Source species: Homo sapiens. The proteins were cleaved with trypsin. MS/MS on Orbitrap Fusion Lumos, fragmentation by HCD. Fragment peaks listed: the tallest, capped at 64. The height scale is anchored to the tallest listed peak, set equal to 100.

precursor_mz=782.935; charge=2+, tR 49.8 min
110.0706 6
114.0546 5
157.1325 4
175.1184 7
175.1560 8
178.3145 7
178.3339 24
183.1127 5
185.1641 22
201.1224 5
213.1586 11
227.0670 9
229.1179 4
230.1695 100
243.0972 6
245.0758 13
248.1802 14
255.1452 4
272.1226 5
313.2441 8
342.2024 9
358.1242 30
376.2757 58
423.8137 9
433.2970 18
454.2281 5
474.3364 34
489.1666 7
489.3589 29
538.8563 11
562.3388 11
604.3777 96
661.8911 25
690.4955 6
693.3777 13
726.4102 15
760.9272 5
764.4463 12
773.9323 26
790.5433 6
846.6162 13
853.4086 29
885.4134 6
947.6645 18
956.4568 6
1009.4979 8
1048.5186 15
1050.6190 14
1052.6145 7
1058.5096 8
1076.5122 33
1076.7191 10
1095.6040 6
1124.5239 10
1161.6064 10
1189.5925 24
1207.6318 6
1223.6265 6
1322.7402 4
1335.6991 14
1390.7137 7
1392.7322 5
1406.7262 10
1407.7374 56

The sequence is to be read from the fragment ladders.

With m/z 782.935 and charge 2+, the precursor has a neutral mass of 1563.855 Da.

y ladder from the C-terminus, baseline water + proton = 19.018:
y1 376.2757: +357.2579 = K(+229.16)
y2 489.3589: +113.0832 = L/I
y3 846.6162: +357.2573 = K(+229.16)
y4 947.6645: +101.0483 = T
Last y ion to whole peptide (MH+): 617.20 = a stretch that the mass alone does not identify

The b ions, taken from the N-terminus, build up from a proton (1.007):
b1 114.0546: +113.0473 = A with the terminal +42.01
b2 243.0972: +129.0426 = E
b3 358.1242: +115.0270 = D
b4 489.1666: +131.0424 = M
b ion 1076.5122: +587.3456 = a stretch that the mass alone does not identify
b ion 1189.5925: +113.0803 = L/I
MH+ - H2O - last b ion: 357.26 = K(+229.16)

From b 489.1666, y 947.6645 and the neutral mass: 129.04 = E

Peptide: (ac)-AEDMETK(tmt)IK(tmt) | calculated mass: 1563.858 Da. The steps do not tell L from I, so the letters chosen there are not shown by the ladders.

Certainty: confident, 99%
Fragment matches:
ion	m/z
b1	114.0546
int(ED-18)	227.0670
tag ion	230.1695
b2	243.0972
int(ED)	245.0758
b3	358.1242
y1	376.2757
y4(2+)	474.3364
b4	489.1666
y2	489.3589
y5(2+)	538.8563
y6(2+)	604.3777
y7(2+)	661.8911
y8(2+)	726.4102
parent-18(2+)	773.9323
y3	846.6162
y4	947.6645
a7	1048.5186
b7-18	1058.5096
b7	1076.5122
a8	1161.6064
b8	1189.5925